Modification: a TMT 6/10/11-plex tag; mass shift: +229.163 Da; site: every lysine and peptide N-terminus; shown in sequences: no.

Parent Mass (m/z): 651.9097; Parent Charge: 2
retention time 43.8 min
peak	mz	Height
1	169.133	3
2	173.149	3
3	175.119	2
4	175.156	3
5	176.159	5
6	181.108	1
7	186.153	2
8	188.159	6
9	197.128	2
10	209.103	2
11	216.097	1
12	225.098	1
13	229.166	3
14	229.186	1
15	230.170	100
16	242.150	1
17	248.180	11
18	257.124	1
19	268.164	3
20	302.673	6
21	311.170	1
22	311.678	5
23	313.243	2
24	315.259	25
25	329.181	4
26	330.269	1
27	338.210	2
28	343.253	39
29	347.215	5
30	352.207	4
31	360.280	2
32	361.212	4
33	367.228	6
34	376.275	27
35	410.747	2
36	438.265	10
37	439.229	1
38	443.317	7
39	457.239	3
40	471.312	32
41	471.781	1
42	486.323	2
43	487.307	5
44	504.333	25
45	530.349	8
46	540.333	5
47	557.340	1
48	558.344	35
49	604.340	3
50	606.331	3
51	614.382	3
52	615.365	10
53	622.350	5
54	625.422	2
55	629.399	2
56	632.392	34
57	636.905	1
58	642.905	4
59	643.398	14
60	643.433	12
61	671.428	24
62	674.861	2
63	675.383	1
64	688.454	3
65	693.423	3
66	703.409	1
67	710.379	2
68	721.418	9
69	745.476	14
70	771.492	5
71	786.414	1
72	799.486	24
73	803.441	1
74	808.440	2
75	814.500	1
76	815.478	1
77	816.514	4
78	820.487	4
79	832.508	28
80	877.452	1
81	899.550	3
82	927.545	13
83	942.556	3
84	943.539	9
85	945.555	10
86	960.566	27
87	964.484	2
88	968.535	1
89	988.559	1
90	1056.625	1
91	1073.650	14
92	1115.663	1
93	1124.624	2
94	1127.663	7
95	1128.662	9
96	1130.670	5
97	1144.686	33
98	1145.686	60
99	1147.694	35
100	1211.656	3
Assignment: LQSIQQK 99%
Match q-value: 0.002 | Source protein: Short-chain specific acyl-CoA dehydrogenase, mitochondrial (Arc42, Q9VDT1) | Residues: 300-306 | Residues whose order the peaks leave open: none
Fragment annotation: 216.097 -> int QS, 230.170 -> whole tag, 242.150 -> int IQ, 257.124 -> int QQ, 311.170 -> int QSI-H2O, 315.259 -> a1, 329.181 -> int QSI, 343.253 -> b1, 376.275 -> y1, 443.317 -> a2, 457.239 -> int QSIQ, 471.312 -> b2, 471.781 -> y6-H2O^2, 486.323 -> y2-H2O, 487.307 -> y2-NH3, 504.333 -> y2, 530.349 -> a3, 540.333 -> b3-H2O, 558.344 -> b3, 614.382 -> y3-H2O, 615.365 -> y3-NH3, 632.392 -> y3, 642.905 -> precursor-H2O^2, 643.398 -> precursor-NH3^2, 643.433 -> a4, 671.428 -> b4, 745.476 -> y4, 771.492 -> a5, 799.486 -> b5, 814.500 -> y5-H2O, 815.478 -> y5-NH3, 832.508 -> y5, 899.550 -> a6, 927.545 -> b6, 942.556 -> y6-H2O, 943.539 -> y6-NH3, 960.566 -> y6

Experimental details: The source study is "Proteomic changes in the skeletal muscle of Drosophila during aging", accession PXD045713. This one is from Drosophila melanogaster. Recorded for this sample: run type: fraction series; strain: w1118; material: thorax (skeletal muscle), male; mixed conditions: age 1 week and 8 weeks; fraction: 3. Protease for the digest: trypsin. Spectra were recorded on Orbitrap Fusion using HCD fragmentation.